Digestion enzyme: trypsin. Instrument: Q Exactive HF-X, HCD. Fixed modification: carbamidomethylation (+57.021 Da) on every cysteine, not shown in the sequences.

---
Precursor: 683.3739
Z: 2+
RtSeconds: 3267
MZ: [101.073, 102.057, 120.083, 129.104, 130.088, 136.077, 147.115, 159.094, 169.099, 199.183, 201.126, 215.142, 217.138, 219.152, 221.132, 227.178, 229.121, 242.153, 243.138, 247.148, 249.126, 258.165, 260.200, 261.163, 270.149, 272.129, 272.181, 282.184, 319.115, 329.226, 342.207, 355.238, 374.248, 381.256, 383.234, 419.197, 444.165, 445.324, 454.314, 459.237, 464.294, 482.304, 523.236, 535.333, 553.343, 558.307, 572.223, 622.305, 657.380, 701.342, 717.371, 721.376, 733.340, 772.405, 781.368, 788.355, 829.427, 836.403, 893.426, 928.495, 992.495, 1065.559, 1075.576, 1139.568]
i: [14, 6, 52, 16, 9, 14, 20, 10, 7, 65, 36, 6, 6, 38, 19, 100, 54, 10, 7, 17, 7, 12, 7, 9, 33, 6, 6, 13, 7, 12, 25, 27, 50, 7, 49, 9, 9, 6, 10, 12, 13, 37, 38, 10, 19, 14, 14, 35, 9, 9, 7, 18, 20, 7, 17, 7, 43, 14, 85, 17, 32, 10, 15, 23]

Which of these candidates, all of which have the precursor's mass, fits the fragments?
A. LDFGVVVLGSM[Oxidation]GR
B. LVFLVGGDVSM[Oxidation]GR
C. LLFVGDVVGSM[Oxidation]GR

Answer: C
Matches among the b and y ions: 2 for A, 1 for B and 9 for C.

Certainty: 0.99
Fragment ions: imm(F) 120.083 | a2 199.183 | b2 227.178 | internal VGD 272.129 | b3 374.248 | internal FVGD 419.197 | y5-CH4SO 459.237 | y5 523.236 | y6-CH4SO 558.307 | y6 622.305 | y7-CH4SO 657.380 | y7 721.376 | y8-CH4SO 772.405 | y9-CH4SO 829.427 | y8 836.403 | y9 893.426 | y10-CH4SO 928.495 | y10 992.495 | y11 1139.568